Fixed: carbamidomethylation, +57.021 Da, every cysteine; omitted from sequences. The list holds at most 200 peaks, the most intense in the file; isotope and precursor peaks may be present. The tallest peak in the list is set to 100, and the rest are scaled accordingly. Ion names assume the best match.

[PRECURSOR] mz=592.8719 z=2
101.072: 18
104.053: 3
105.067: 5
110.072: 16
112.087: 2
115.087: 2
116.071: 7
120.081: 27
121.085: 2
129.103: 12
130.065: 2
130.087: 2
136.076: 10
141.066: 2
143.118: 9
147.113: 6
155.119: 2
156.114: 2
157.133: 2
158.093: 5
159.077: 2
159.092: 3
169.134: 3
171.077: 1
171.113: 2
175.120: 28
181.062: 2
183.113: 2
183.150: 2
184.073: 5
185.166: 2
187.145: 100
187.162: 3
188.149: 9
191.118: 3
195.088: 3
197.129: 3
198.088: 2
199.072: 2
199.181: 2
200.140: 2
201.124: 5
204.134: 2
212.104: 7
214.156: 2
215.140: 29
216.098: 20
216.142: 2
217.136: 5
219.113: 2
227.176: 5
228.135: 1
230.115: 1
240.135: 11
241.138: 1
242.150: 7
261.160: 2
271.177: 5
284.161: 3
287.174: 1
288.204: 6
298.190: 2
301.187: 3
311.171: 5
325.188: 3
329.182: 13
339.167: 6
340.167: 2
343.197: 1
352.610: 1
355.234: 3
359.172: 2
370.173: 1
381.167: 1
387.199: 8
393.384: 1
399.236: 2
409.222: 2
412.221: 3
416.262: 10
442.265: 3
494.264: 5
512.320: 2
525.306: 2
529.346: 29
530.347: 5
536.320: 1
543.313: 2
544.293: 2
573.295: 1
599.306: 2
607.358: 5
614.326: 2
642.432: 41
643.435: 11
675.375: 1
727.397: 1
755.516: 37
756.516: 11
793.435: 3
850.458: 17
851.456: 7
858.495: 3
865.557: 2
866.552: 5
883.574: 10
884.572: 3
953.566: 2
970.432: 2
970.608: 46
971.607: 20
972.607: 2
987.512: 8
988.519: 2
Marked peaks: 101.07 imm. Q, 112.09 imm. R-NH3, 158.09 y1-NH3, 175.12 y1, 183.11 LS-H2O internal, 187.15 a2, 188.15 a2 M+1, 197.13 b2-H2O, 198.09 SQ-H2O internal, 199.18 LI-CO internal, 201.12 LS internal, 214.16 QL-CO internal, 215.14 b2, 216.10 SQ internal, 216.14 b2 M+1, 227.18 LI internal, 242.15 QL internal, 271.18 y2-NH3, 284.16 b3-H2O, 288.20 y2, 311.17 LSQ-H2O internal, 329.18 LSQ internal, 355.23 QLI internal, 399.24 y3-NH3, 412.22 b4-H2O, 416.26 y3, 442.27 LSQL internal, 512.32 y4-NH3, 525.31 b5-H2O, 529.35 y4, 530.35 y4 M+1, 543.31 b5, 642.43 y5, 643.44 y5 M+1, 755.52 y6, 756.52 y6 M+1, 866.55 y7-NH3, 883.57 y7, 884.57 y7 M+1, 970.61 y8, 971.61 y8 M+1, 972.61 y8 M+2
ID: TLSQLILQIR 99%
Formula: C53H97N15O15
Theoretical neutral mass: 1183.7289 Da
Error: +0.3 ppm
Matched intensity: 65%
Backbone bonds with an ion: 8 of 9
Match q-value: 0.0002
Species: Neurospora crassa
Measured neutral mass: 1183.729 Da
Residues the ladder does not order: T1-L2

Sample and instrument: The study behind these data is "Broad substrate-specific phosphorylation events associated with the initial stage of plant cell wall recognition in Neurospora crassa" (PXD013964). The sample was taken from Neurospora crassa. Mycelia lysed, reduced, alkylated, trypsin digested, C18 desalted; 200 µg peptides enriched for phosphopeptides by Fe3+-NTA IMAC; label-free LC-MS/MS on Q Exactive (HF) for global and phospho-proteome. Sample conditions: strain: FGSC 2489; genotype: wild type; medium: Vogel's salts, pre-grown on 2% sucrose; treatment: cellobiose; dose: 0.5%; time: 2 minute. Digestion was done with trypsin.